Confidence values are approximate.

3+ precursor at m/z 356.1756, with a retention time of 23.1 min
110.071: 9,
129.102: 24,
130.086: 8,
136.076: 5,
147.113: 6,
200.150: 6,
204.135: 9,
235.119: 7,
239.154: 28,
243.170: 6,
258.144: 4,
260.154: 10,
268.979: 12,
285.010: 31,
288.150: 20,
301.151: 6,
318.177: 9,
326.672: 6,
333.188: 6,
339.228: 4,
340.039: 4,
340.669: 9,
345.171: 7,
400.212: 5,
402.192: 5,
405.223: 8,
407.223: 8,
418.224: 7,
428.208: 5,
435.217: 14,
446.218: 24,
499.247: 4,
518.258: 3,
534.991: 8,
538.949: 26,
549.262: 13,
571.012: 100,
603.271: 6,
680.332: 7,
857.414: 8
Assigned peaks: 147.113 = y1 +K, 204.135 = y2 +G, 318.177 = y3 +N, 518.258 = y5 +AE, 288.150 = b2 +RM, 435.217 = b3 +F, 549.262 = b4 +N, 129.102 = y1-H2O, 130.086 = y1-NH3, 301.151 = y3-NH3, 603.271 = b5-NH3, 260.154 = a2, 407.223 = a3
Proposed peptide: RMFNAENGK
Match probability: 99%
Elemental formula: C44H71N15O14S
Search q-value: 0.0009
Source protein: Transaldolase (TALDO1, P37837)
Organism: Homo sapiens
Stretches of unproven order: R1-M2, A5-E6

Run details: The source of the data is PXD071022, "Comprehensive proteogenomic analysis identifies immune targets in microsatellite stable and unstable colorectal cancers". organism=Homo sapiens. Sample conditions: material: primary tumor tissue (sigmoid colon); clinical group: colon adenocarcinoma; extract: HLA class I peptides (W6/32 immunoprecipitation). The peptides were measured without protease digestion. Instrument: Orbitrap Ascend.